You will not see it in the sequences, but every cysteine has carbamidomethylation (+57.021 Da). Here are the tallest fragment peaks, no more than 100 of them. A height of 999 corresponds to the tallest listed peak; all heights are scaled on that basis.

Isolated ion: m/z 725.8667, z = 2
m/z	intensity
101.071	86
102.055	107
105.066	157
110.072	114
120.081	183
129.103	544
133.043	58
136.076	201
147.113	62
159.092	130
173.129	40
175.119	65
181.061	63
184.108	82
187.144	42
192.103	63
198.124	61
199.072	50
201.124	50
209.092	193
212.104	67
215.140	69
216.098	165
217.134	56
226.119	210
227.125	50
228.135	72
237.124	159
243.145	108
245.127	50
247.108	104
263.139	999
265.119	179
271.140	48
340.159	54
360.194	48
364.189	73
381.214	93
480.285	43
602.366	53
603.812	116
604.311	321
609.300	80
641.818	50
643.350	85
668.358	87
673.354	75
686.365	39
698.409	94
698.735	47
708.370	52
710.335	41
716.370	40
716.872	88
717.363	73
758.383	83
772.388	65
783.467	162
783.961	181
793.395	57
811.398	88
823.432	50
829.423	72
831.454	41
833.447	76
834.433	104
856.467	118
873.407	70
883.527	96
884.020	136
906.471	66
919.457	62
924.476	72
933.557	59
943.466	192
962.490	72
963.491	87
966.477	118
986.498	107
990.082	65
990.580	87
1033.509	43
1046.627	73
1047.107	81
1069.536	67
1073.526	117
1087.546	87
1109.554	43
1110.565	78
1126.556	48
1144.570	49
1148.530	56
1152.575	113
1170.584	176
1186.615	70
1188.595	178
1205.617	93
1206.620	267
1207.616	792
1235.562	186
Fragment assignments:
110.072 → immonium H
120.081 → immonium F
136.076 → immonium Y
237.124 → a2+
245.127 → y2-H2O+
247.108 → b2-H2O+
263.139 → y2+
265.119 → b2+
360.194 → b3-H2O+
364.189 → y3+
873.407 → b8+
986.498 → b9+
1069.536 → b10-H2O+
1073.526 → y10+
1087.546 → b10+
1170.584 → b11-H2O+
1186.615 → y11+
1188.595 → b11+
Top candidate: YTIGSVDHITTPF, near certain, 99%
Precursor error: +3.3 ppm
Bonds covered: 6 of 12
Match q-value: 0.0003
Observed mass: 1449.719 Da
Specificity: one end was not made by the enzyme
Residues whose order the peaks leave open: Y1-T2, G4-H8, P12-F13

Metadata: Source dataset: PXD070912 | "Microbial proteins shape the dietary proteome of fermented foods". Sample conditions: material: tempeh; extract: SDS lysate, S-Trap tryptic peptides. The digestion used trypsin. Spectra were acquired by HCD fragmentation; the instrument was Orbitrap Exploris 480.